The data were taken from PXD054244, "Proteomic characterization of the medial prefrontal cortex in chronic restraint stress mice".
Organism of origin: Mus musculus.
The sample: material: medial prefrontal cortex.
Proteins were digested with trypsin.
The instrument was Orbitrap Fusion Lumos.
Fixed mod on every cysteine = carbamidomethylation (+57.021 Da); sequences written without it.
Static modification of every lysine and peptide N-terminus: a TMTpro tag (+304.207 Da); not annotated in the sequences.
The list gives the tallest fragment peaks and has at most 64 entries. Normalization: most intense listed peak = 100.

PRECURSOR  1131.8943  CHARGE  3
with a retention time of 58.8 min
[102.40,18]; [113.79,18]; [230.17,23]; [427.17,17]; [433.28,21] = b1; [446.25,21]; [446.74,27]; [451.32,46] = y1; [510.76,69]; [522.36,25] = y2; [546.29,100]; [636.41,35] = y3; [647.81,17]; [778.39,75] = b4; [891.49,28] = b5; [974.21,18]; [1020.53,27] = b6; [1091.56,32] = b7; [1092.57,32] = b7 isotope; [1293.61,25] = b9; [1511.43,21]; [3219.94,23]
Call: QSEEIEAMAAIYGEEWCVIDENAK
How sure: good
Next best: n/a
Mods: only the fixed ones | Elemental formula: C135[13C]14H231N31[15N]4O50S2 | Calculated monoisotopic mass: 3392.6402 Da | Mass error: +6.2 ppm | Share of listed intensity explained: 48% | Backbone bonds with an ion: 9 of 23 | Protein match: Protein IMPACT (Impact, O55091) | Position in protein: 12-35 | Observed mass: 3392.661 Da | Order not shown by the fragments: S2-E4, M8-A9, A10-E21